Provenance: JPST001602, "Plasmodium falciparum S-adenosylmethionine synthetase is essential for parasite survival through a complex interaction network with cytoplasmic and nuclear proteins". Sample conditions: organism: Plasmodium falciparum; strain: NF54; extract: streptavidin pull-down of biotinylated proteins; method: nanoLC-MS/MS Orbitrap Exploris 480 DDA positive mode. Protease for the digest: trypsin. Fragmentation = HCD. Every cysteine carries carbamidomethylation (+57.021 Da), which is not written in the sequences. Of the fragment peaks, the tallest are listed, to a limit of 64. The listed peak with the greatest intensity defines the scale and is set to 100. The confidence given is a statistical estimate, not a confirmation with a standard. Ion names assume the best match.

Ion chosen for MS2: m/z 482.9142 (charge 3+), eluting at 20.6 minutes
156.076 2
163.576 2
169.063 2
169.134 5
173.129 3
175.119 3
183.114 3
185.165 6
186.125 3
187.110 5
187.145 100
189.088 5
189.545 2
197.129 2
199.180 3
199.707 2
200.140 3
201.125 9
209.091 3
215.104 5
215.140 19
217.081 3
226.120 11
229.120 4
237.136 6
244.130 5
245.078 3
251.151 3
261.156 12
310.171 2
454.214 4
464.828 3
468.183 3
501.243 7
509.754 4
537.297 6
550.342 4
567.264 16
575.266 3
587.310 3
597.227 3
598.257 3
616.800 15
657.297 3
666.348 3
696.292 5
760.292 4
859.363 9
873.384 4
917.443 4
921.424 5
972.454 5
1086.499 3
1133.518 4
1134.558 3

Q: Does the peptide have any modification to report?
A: Modifications to report: none.

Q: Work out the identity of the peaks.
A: 261.156: y2+, 537.297: y4+, 666.348: y5+, 917.443: y7+, 509.754: y8++, 1133.518: y9+, 567.264: y9++, 616.800: y10++, 215.140: b2+, 244.130: y2-NH3+, 501.243: y8-NH3++, 197.129: b2-H2O+, 187.145: a2+, 187.110: internal VD-CO, 189.088: internal DT-CO, 215.104: internal VD, 217.081: internal DT, 468.183: internal DTNH

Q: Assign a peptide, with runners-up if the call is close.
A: TLVDTNHEYLNK, confident

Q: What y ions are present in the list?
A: y2, y4, y5, y7, y8, y9 and y10.

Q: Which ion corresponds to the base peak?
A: m/z 187.145 is labelled a2+, which refers to the first 2 residues (TL), charge 1+, minus CO.

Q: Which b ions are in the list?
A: b2.